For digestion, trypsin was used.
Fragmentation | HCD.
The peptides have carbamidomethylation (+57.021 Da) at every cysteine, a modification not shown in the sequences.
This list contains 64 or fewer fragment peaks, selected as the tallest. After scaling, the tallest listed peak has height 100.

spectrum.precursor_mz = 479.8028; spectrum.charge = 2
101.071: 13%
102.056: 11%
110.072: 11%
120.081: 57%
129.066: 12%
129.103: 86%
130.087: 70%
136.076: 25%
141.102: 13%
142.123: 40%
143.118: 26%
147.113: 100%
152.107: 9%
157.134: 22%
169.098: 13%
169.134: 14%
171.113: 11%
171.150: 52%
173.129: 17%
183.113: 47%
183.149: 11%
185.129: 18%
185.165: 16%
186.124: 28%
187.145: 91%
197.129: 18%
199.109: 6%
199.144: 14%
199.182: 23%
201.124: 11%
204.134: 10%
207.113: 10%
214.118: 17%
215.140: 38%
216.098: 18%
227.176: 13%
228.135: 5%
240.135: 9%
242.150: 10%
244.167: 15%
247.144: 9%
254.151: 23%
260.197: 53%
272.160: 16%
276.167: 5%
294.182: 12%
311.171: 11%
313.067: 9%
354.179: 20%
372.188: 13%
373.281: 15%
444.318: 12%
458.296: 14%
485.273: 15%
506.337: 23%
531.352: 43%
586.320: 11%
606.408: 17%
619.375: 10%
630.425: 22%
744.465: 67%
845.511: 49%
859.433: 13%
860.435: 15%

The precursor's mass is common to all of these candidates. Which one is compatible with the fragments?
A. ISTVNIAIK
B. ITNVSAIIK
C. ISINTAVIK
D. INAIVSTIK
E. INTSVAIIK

The answer is B.

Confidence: 0.99
What each peak is: y1-H2O at 129.103, y1-NH3 at 130.087, y1 at 147.113, a2 at 187.145, b2-H2O at 197.129, b2 at 215.140, SAI-H2O internal at 254.151, y2 at 260.197, SAI internal at 272.160, b3-H2O at 311.171, NVSA internal at 372.188, y3 at 373.281, y4 at 444.318, y5 at 531.352, b6 at 586.320, y6 at 630.425, y7 at 744.465, y8 at 845.511